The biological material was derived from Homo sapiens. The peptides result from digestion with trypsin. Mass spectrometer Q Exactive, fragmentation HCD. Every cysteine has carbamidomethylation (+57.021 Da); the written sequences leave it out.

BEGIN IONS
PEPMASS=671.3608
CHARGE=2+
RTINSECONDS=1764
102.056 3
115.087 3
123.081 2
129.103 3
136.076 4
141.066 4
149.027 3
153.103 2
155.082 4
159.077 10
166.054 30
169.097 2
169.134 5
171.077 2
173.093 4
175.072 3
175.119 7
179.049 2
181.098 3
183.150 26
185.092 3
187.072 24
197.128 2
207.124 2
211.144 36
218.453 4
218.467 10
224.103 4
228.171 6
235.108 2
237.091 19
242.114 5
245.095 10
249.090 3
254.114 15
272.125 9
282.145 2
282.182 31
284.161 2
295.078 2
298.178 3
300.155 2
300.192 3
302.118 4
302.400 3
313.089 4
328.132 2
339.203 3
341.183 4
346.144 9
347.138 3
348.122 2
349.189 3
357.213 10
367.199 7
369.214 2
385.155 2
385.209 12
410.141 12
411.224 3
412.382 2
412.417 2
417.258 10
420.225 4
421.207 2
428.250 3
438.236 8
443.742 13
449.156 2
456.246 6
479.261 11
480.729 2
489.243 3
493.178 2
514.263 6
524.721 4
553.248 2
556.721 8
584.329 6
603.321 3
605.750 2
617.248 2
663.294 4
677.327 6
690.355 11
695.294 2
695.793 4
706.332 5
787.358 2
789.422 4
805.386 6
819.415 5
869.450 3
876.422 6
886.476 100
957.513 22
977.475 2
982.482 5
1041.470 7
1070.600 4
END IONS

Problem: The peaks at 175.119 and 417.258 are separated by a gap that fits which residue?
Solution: The match is lysine (K) with a diglycine remnant of ubiquitin: gap 242.139, residue mass 242.138.

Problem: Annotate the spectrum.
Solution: 102.056 -> immonium E; 175.072 -> b2; 175.119 -> y1; 254.114 -> b3-H2O; 272.125 -> b3; 282.182 -> int. PLA; 284.161 -> int. PVS; 298.178 -> int. SPL; 341.183 -> int. PVSG; 357.213 -> a4; 367.199 -> b4-H2O; 369.214 -> int. SPLA; 385.209 -> b4; 417.258 -> y2; 428.250 -> a5; 438.236 -> b5-H2O; 443.742 -> y7++; 456.246 -> b5; 479.261 -> y8++; 584.329 -> y10++; 603.321 -> y4; 690.355 -> y5; 789.422 -> y6; 869.450 -> y7-NH3; 886.476 -> y7; 957.513 -> y8; 1070.600 -> y9

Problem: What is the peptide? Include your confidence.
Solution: SSPLAPVSGEK[GG]R
Reliability: 0.99